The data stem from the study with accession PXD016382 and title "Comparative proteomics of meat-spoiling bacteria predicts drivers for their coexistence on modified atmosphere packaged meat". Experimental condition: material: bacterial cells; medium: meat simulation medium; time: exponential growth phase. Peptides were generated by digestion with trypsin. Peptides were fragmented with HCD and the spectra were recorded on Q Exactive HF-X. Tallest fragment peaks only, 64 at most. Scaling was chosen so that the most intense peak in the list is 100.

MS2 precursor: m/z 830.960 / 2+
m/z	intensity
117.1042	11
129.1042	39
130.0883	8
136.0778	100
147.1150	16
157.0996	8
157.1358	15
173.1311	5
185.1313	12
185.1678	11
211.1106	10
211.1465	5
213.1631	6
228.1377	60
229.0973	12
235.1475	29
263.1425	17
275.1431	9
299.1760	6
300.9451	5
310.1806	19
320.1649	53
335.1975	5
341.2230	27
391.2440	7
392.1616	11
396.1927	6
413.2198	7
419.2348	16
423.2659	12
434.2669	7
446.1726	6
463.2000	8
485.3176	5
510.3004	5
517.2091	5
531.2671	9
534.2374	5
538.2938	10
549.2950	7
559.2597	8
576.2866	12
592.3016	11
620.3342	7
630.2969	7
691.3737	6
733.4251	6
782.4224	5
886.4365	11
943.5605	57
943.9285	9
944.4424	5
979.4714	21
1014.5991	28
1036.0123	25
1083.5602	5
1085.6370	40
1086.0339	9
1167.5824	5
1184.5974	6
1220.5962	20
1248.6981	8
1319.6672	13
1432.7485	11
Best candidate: AINNYAAPLLADVSTK
P(correct): 0.99
Next best: none close
Mods: none; Chemical formula: C74H121N19O24; Monoisotopic mass: 1659.8832 Da; Cleavages seen: 12 of 15; Protein match: Single-stranded-DNA-specific exonuclease RecJ (recJ, A0A291KE20); Measured neutral mass: 1659.905 Da
Assigned peaks: 129.1042: y1-H2O, 130.0883: y1-NH3, 136.0778: imm. Y, 147.1150: y1, 157.1358: a2, 185.1313: b2, 299.1760: b3, 335.1975: y3, 392.1616: internal NNY, 396.1927: b4-NH3, 413.2198: b4, 434.2669: y4, 463.2000: internal NNYA, 510.3004: internal PLLAD, 549.2950: y5, 559.2597: b5-NH3, 576.2866: b5, 620.3342: y6, 630.2969: b6-NH3, 733.4251: y7, 943.5605: y9, 1014.5991: y10, 1085.6370: y11, 1248.6981: y12
Likely interfering peptide: GVYVLADSGEGEKTTAEMIDLYK (3+, m/z 830.42): 157.0996: b2, 310.1806: y2, 320.1649: b3, 419.2348: b4, 423.2659: y3, 538.2938: y4, 782.4224: y6, 1083.5602: y9, 1184.5974: y10